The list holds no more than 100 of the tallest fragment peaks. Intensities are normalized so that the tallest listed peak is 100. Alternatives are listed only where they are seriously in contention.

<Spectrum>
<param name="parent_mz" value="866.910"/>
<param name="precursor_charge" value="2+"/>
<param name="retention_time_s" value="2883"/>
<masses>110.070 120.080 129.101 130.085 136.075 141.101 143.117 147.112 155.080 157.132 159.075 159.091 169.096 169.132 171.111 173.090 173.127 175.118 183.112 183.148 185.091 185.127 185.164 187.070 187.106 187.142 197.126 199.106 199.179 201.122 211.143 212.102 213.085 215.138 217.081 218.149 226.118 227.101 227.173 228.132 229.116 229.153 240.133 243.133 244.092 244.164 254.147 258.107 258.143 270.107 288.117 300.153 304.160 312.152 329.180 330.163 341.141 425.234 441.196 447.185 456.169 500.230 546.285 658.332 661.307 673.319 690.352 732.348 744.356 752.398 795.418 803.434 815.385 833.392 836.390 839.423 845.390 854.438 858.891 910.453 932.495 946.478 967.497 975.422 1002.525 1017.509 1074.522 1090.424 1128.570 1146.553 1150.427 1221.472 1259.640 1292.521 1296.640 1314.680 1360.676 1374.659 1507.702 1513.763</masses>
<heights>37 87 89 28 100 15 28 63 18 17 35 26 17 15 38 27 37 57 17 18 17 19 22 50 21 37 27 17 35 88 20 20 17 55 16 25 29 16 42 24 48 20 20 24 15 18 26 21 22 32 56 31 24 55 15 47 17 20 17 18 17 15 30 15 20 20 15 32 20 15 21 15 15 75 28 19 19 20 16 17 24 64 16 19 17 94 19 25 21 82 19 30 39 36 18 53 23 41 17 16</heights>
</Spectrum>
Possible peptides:
* GETADLEALTADLEER (fairly confident)
Formula: C71H117N19O31; Monoisotopic mass: 1731.8163 Da; Explained intensity: 27%; Bond coverage: 13 of 15; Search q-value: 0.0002; Measured neutral mass: 1731.805 Da; Residues the ladder does not order: G1-E2, L13-E14
Identified fragments: 159.075 (a2), 175.118 (y1), 187.070 (b2), 270.107 (b3-18), 288.117 (b3), 300.153 (internal ADL), 304.160 (y2), 341.141 (b4-18), 456.169 (b5-18), 546.285 (y4), 661.307 (y5), 732.348 (y6), 815.385 (y7-18), 833.392 (y7), 946.478 (y8), 1017.509 (y9), 1146.553 (y10), 1259.640 (y11), 1374.659 (y12)
Likely co-fragmented peptide: ASLGELTDTTVAQPGHIAYIVMDAK/3 at m/z 867.78, with 147.112 (y1), 218.149 (y2), 329.180 (b4), 839.423 (y7), 1314.680 (y12), 1513.763 (y14)

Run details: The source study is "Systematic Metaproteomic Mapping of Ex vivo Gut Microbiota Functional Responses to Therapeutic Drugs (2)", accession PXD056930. Sample conditions: organism: human gut metagenome; material: feces (ex vivo cultured gut microbiota). Digest: trypsin. Fragmentation: HCD; instrument: Orbitrap Exploris 480.